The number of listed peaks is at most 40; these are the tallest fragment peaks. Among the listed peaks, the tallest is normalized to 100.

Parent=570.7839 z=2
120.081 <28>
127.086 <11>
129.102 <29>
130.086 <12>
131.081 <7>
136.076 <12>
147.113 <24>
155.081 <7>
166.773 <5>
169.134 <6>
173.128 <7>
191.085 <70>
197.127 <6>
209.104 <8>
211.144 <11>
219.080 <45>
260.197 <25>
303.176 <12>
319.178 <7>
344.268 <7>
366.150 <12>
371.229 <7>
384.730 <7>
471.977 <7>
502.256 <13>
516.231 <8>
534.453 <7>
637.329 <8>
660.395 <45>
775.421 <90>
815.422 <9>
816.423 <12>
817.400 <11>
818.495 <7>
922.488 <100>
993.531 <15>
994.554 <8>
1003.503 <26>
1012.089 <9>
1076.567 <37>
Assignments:
mz,ion
922.488,y8
775.421,y7
191.085,a2
219.080,b2
660.395,y6
129.102,y1-H2O
120.081,F immonium
260.197,y2
147.113,y1
993.531,y9
366.150,b3
130.086,y1-NH3
371.229,y3-H2O
155.081,b2-CH4SO
Hits:
* M(+15.99)AFN(+0.98)GTLEIK, probability 0.99
Modifications: oxidation on M1 and deamidation on N4
Molecular formula: C50H81N11O17S
Calculated mass: 1139.5533 Da
Error: -0.0 ppm
Share of listed intensity explained: 65%
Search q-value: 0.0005
Species: Trichoplusia ni
Neutral mass: 1139.553 Da
Order not shown by the fragments: G5-E8

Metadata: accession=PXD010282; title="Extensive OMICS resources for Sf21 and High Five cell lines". Species listed for the study: Spodoptera frugiperda and Trichoplusia ni. Proteins were cut into peptides with trypsin. Fragment m/z values are singly charged equivalents where a charge could be assigned, and as recorded otherwise.